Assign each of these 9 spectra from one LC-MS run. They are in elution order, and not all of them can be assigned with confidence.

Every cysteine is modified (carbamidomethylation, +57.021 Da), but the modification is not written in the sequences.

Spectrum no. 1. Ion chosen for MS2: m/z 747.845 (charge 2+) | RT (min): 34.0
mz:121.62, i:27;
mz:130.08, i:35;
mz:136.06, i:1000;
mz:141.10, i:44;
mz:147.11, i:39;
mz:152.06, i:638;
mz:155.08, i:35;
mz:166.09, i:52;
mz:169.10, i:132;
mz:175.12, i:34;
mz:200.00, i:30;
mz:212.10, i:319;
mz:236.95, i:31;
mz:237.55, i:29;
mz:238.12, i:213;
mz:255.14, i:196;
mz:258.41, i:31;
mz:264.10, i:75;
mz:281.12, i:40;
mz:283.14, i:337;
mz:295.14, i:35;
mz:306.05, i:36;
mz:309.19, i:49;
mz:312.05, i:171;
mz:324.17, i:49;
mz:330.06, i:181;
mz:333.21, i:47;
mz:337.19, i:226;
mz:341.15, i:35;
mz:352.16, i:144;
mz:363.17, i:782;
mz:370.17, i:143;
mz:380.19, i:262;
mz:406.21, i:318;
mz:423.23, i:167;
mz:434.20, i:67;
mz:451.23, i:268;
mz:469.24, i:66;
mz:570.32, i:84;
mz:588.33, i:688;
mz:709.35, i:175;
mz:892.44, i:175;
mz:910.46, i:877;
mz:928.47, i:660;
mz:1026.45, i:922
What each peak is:
y1	147.11
y3	333.21
y6	588.33
y10	1026.45
b3	212.10
b4	283.14
b5	370.17
b6	469.24
y1-NH3	130.08
y6-H2O	570.32
y10-H3PO4	928.47
b5-H2O	352.16
b6-H2O	451.23
a4	255.14
Hits:
1. GGPASVPSSS[Phospho]PGTSVK 60%
2. GGPASVPSS[Phospho]SPGTSVK 15%
3. GGPASVPS[Phospho]SSPGTSVK 15%
Measured neutral mass: 1493.675 Da

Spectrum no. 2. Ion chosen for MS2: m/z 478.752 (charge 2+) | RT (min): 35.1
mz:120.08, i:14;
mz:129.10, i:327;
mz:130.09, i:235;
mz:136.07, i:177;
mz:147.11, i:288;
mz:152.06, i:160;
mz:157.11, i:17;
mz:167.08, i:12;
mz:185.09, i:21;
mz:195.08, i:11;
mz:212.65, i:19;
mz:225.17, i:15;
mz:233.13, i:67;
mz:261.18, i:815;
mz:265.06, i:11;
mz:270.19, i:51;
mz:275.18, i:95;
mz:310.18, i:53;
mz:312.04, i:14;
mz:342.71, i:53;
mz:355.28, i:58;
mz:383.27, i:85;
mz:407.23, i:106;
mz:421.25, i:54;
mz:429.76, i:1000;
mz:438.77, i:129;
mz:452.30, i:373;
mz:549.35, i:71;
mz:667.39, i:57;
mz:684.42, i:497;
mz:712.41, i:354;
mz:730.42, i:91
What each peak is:
y1	147.11
y2	310.18
y3	407.23
b2	270.19
b3	383.27
y1-H2O	129.10
y1-NH3	130.09
b4-H3PO4	452.30
b5-H3PO4	549.35
b5-H3PO4 2+	275.18
b6-H3PO4	712.41
a3	355.28
precursor-H3PO4 2+	429.76
internal S[Phospho]P	265.06
Hits:
1. RLIS[Phospho]PYK 90%
Monoisotopic mass: 955.4892 Da
Matched intensity: 58%
Measured neutral mass: 955.489 Da

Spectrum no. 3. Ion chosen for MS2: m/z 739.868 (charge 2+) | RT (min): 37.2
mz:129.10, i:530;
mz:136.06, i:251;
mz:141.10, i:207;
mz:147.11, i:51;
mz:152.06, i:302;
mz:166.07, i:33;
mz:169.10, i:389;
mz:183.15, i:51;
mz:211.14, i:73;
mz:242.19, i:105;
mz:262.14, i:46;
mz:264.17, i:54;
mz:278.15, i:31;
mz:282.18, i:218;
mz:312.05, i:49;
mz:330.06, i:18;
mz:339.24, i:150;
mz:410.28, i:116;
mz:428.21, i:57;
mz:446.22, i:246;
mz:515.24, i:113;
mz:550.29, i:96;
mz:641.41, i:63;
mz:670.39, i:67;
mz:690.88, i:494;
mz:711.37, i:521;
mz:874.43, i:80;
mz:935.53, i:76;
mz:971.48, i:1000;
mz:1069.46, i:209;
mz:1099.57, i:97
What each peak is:
y1	147.11
y2	262.14
y4	446.22
y9	1069.46
b2	169.10
b3	282.18
b4	410.28
b6	670.39
y1-H2O	129.10
y4-H2O	428.21
y5-H3PO4	515.24
y7-H3PO4	711.37
y8-H3PO4	874.43
y9-H3PO4	971.48
y10-H3PO4	1099.57
y10-H3PO4 2+	550.29
b3-H2O	264.17
b9-H3PO4	935.53
a2	141.10
precursor-H3PO4 2+	690.88
internal PL-CO	183.15
internal PL	211.14
internal LK	242.19
internal PLK	339.24
Hits:
1. APLKPYPVS[Phospho]PSDK 98%
Monoisotopic mass: 1477.7218 Da
Matched intensity: 87%
Measured neutral mass: 1477.721 Da

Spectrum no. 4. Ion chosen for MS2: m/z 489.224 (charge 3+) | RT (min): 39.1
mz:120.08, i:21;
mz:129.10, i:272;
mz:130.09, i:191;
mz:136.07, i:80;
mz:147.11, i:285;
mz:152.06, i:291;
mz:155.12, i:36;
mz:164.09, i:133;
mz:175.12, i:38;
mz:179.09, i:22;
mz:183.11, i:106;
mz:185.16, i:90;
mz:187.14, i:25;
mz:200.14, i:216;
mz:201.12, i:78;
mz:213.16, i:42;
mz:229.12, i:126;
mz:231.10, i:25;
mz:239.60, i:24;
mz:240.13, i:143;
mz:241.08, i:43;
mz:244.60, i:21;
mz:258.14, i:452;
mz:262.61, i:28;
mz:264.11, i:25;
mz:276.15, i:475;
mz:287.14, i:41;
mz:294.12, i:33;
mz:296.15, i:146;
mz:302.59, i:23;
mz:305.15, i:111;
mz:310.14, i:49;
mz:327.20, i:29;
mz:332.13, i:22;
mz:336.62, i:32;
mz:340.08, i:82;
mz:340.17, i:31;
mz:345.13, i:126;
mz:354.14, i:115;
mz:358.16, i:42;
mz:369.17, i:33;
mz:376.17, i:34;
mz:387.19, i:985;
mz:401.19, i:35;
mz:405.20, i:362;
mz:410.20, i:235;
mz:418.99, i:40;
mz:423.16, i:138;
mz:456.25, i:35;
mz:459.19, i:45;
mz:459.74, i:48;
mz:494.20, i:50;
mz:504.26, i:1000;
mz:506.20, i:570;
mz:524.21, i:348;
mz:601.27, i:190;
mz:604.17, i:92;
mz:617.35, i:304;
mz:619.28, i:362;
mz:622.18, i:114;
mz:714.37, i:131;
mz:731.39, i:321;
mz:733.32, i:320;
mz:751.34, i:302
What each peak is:
y1	147.11
y2	276.15
y3	405.20
y4	504.26
y5	617.35
y6	731.39
b5	622.18
y1-H2O	129.10
y1-NH3	130.09
y2-H2O	258.14
y3-H2O	387.19
y6-NH3	714.37
b3-H3PO4	294.12
b4-H3PO4	423.16
b5-H3PO4	524.21
b5-H2O	604.17
b5-H3PO4 2+	262.61
b5-H2O 2+	302.59
b7-H3PO4	751.34
b7-H3PO4 2+	376.17
internal IV-CO	185.16
internal VE-CO	201.12
internal IV	213.16
internal VE	229.12
internal ET	231.10
internal NIV	327.20
internal VEE	358.16
Hits:
1. SS[Phospho]HETLNIVEEK 55%
2. S[Phospho]SHETLNIVEEK 40%
Measured neutral mass: 1464.650 Da

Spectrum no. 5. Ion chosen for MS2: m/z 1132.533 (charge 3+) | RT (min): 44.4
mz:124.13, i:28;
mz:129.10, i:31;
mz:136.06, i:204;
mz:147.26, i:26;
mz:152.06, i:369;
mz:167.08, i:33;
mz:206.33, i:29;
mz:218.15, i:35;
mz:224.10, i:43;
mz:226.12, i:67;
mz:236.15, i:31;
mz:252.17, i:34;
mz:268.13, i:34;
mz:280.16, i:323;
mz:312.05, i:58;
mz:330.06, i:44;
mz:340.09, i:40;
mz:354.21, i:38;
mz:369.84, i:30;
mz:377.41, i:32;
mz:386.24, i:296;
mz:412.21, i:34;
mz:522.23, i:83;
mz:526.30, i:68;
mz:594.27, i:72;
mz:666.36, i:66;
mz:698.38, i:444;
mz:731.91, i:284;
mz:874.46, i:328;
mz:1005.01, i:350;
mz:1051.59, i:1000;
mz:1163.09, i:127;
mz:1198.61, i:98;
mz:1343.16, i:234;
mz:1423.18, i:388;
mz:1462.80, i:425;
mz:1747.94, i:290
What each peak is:
y2	218.15
y4	386.24
y7	698.38
y10	1051.59
y10 2+	526.30
y14	1462.80
y14 2+	731.91
y17	1747.94
y17 2+	874.46
y20 2+	1005.01
b3	340.09
y1-H2O	129.10
internal PQ	226.12
internal PQK	354.21
internal PQKPSQ	666.36
Hits:
1. ATS[Phospho]PLCTSTASMVSSSPSTPSNIPQKPSQPAAK 70%
2. AT[Phospho]SPLCTSTASMVSSSPSTPSNIPQKPSQPAAK 10%
Measured neutral mass: 3394.577 Da

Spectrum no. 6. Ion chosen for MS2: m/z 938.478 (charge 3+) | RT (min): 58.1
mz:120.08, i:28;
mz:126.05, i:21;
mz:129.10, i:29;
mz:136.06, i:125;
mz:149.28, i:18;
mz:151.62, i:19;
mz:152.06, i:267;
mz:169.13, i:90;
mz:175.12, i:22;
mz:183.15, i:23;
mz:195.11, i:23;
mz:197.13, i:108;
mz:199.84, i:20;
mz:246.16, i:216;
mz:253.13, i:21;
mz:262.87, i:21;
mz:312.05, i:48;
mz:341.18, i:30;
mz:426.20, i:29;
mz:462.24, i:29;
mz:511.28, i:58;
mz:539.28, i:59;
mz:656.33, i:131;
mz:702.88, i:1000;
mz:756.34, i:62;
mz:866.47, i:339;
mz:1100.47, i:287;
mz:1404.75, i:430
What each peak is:
y1	175.12
y2	246.16
y6	656.33
y8	866.47
y14	1404.75
y14 2+	702.88
b7	756.34
b11	1100.47
b5-H3PO4	462.24
internal PV-CO	169.13
internal PP	195.11
internal PV	197.13
internal PPSSG	426.20
internal PPSSGL	539.28
Hits:
1. AALHS[Phospho]PVSEGAPVIPPSSGLPLPTPDAR 90%
Monoisotopic mass: 2812.4161 Da
Matched intensity: 80%
Measured neutral mass: 2812.412 Da

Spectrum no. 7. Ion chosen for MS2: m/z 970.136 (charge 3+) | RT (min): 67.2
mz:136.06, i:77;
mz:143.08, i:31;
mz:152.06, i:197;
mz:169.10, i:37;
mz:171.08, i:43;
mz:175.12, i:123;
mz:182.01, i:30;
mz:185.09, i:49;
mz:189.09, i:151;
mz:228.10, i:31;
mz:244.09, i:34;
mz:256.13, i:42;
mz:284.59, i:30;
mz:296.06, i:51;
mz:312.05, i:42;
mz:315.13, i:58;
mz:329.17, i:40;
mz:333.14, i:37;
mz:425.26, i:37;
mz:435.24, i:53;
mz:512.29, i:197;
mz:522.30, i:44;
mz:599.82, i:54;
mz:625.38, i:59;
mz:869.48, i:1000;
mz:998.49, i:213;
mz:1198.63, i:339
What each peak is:
y1	175.12
y3	425.26
y4	512.29
y5	625.38
y10	1198.63
y10 2+	599.82
b2	189.09
b4	333.14
b2-H2O	171.08
b3-H2O	228.10
b4-H2O	315.13
internal SPA	256.13
Hits:
1. STGSPASLASNLEISQS[Phospho]PTMPFLSLHR 55%
2. STGSPASLASNLEIS[Phospho]QSPTMPFLSLHR 15%
3. STGSPAS[Phospho]LASNLEISQSPTMPFLSLHR 10%
4. STGSPASLAS[Phospho]NLEISQSPTMPFLSLHR 10%
Measured neutral mass: 2907.386 Da

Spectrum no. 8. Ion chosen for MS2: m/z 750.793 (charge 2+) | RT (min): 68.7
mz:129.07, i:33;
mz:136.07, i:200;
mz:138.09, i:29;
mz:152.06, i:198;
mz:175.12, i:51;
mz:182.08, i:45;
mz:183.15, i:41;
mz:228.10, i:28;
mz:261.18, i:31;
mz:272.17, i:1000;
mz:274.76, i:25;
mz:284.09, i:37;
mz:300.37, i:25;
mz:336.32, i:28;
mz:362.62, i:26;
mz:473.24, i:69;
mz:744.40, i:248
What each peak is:
y1	175.12
y2	272.17
y6	744.40
internal PFID	473.24
Hits:
1. S[Phospho]SSSFT[Phospho]PFIDPR 20%
2. SSSS[Phospho]FT[Phospho]PFIDPR 20%
3. SS[Phospho]SSFT[Phospho]PFIDPR 15%
4. SSS[Phospho]SFT[Phospho]PFIDPR 10%
Measured neutral mass: 1499.571 Da

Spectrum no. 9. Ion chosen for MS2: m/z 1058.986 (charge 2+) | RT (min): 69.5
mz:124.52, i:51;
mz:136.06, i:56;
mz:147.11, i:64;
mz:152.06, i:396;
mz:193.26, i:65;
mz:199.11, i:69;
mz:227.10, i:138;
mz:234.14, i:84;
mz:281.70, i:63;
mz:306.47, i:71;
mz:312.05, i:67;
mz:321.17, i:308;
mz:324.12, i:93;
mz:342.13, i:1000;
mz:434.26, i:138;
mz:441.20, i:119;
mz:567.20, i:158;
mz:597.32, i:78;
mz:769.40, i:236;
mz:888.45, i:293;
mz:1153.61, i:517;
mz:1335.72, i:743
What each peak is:
y1	147.11
y2	234.14
y3	321.17
y4	434.26
y5	597.32
y7	769.40
y11	1153.61
y13-H3PO4	1335.72
y17-H3PO4 2+	888.45
b3-NH3	324.12
b5-H2O	567.20
internal PT	199.11
internal PE	227.10
internal PED	342.13
internal PEDV	441.20
Hits:
1. ENPEDVLS[Phospho]PTSVATYLSSK 99%
Monoisotopic mass: 2115.9613 Da
Matched intensity: 84%
Measured neutral mass: 2115.957 Da

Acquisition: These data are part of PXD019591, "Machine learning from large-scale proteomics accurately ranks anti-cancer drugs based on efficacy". Species sampled: Homo sapiens. Sample conditions: material: cancer cell line. The protein sample was treated with trypsin for digestion. The instrument used was Q Exactive Plus.